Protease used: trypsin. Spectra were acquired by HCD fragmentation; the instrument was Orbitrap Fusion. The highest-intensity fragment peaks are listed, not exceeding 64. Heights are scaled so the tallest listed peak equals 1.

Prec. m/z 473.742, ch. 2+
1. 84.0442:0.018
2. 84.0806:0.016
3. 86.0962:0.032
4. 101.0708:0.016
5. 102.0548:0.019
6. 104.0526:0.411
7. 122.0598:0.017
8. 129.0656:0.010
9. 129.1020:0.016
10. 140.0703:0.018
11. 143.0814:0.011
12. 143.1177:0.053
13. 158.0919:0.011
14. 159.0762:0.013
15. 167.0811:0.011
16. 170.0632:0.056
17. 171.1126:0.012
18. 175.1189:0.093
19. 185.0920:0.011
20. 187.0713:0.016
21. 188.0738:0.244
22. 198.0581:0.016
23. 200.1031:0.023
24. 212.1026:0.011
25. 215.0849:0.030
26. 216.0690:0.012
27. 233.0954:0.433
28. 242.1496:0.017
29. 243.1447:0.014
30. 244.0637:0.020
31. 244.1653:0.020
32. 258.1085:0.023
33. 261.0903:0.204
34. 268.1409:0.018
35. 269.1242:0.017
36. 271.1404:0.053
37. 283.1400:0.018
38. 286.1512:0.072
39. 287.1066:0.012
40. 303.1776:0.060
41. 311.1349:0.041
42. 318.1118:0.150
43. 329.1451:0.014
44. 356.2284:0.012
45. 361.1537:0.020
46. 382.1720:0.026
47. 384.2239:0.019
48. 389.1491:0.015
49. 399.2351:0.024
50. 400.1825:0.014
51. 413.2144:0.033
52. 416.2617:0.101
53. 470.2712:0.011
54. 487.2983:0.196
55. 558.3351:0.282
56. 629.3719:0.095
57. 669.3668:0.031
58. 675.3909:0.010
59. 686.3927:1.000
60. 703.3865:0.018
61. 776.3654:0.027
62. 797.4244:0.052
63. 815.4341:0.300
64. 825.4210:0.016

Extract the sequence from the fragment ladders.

The precursor sits at m/z 473.742 with charge 2+, so the neutral mass is 945.469 Da.

Reading the y ions from the C-terminus, with water plus a proton (19.018) as the start:
y1 175.1189: +156.1011 = R
y2 303.1776: +128.0587 = Q
y3 416.2617: +113.0841 = L/I
y4 487.2983: +71.0366 = A
y5 558.3351: +71.0368 = A
y6 629.3719: +71.0368 = A
y7 686.3927: +57.0208 = G
y8 815.4341: +129.0414 = E
Beyond the last y ion, up to the whole peptide (MH+): 131.04 = M

Reading the b ions from the N-terminus, with a proton (1.007) as the start:
b2 261.0903: +260.0830 = possibly E + M (order not shown)
b3 318.1118: +57.0215 = G
b4 389.1491: +71.0373 = A

The matching sequence is MEGAAAIQR, which has a calculated mass of 945.470 Da. The mass differences alone cannot distinguish L from I.

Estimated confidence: near certain, 99%
Fragment assignments:
84.0442	imm E-H2O
86.0962	imm L/I
101.0708	imm Q
102.0548	imm E
104.0526	imm M
129.0656	int(GA)
143.0814	int(AA)
158.0919	y1-NH3+
159.0762	int(EG-CO)
175.1189	y1+
187.0713	int(EG)
200.1031	int(GAA)
233.0954	a2+
242.1496	int(IQ)
258.1085	int(EGA)
261.0903	b2+
271.1404	int(GAAA)
286.1512	y2-NH3+
303.1776	y2+
318.1118	b3+
329.1451	int(EGAA)
361.1537	a4+
384.2239	int(AAIQ)
389.1491	b4+
399.2351	y3-NH3+
416.2617	y3+
470.2712	y4-NH3+
487.2983	y4+
558.3351	y5+
629.3719	y6+
669.3668	y7-NH3+
686.3927	y7+
797.4244	y8-H2O+
815.4341	y8+